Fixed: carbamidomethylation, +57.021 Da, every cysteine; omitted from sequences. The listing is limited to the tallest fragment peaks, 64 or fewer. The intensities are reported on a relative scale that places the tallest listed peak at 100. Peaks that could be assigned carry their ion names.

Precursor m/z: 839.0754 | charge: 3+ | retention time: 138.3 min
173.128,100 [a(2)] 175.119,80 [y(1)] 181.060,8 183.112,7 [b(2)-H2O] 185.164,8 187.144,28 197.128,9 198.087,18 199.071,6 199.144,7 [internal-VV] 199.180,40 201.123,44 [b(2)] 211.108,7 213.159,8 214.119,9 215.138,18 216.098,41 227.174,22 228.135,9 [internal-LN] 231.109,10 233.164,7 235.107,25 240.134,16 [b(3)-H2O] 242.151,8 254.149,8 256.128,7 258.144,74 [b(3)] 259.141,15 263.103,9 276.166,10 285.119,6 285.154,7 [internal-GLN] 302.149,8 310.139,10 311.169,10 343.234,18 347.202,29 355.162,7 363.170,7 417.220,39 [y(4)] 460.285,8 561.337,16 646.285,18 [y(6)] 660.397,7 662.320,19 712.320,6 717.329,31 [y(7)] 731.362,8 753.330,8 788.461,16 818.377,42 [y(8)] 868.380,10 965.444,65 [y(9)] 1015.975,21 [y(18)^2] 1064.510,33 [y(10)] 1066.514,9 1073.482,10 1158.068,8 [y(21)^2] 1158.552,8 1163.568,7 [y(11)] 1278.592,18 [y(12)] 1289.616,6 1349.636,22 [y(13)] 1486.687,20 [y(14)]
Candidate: SLGLNPFYHHADVVFTANDAGNR
Reliability: 0.99
Other possibilities: -
Mods: none
Molecular formula: C112H163N33O34
Share of listed intensity explained: 55%
Bonds covered: 14 of 22
From protein: Transthyretin (TTR, H0ZKE0)
Order taken from the database: S1-L2, L4-N5, P6-H9, N18-D19, A20-N22

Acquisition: Sample organism: Taeniopygia guttata. The study characterises the germline-restricted chromosome (GRC) of the zebra finch and tests whether GRC-linked gene paralogs are translated. Testes from seven males and ovaries from two females were analysed by gel-fractionated shotgun proteomics, searching for peptides specific to GRC-linked versus autosomal paralogs. Recorded for this sample: run type: fraction series; extract: RIPA buffer protein extract, SDS-PAGE in-gel tryptic digest. Protease used: trypsin. The peptide ions were fragmented by HCD; the mass spectrometer was Q Exactive.